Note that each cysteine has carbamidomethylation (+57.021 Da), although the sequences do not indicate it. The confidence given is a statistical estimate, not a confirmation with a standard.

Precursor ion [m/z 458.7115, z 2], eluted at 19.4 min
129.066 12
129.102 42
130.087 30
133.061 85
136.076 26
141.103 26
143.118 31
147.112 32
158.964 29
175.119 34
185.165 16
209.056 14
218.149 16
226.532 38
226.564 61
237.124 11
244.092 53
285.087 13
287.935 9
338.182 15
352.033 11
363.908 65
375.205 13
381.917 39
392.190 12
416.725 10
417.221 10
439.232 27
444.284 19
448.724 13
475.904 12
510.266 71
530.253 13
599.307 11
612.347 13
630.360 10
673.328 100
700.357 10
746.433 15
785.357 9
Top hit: DQYATYR
Conf.: 0.98
Runners-up: -
Modifications: none
Molecular formula: C40H57N11O14
Monoisotopic mass: 915.4086 Da
Precursor error: -0.2 ppm
Backbone bonds with an ion: 5 of 6
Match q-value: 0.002
Fragment annotation: 136.076 is imm. Y, 175.119 is y1, 244.092 is b2, 338.182 is y2, 392.190 is y6-H2O^2+, 439.232 is y3, 510.266 is y4, 673.328 is y5

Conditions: Organism: Fomitopsis pinicola. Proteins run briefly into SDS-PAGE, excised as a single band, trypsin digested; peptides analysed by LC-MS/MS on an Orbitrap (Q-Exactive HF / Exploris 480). Digestion enzyme: trypsin. Acquisition was done on Orbitrap Exploris 480.